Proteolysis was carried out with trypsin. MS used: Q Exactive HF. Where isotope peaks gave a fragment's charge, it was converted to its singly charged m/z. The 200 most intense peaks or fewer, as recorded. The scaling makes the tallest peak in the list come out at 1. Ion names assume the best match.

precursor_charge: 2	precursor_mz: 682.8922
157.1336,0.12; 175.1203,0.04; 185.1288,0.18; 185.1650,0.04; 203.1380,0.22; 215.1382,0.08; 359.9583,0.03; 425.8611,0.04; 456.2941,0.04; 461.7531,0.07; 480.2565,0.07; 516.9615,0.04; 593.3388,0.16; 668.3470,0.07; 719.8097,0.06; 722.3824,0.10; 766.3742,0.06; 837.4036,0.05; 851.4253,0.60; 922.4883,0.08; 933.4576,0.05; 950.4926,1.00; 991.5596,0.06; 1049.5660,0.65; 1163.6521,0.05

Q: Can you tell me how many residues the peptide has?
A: The peptide has 13 residues.

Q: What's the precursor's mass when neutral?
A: 1363.770 Da, found by subtracting 1.00728 from the m/z and multiplying the difference by 2.

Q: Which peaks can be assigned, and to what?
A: 203.1380 (y2), 185.1288 (b2), 480.2565 (b5), 593.3388 (b6), 722.3824 (b7), 851.4253 (b8), 950.4926 (b9), 1049.5660 (b10), 157.1336 (a2), 215.1382 (int LT)

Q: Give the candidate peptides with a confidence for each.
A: ALTGHLEEVVLAL, probability 0.99

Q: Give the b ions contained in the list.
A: b2, b5, b6, b7, b8, b9 and b10.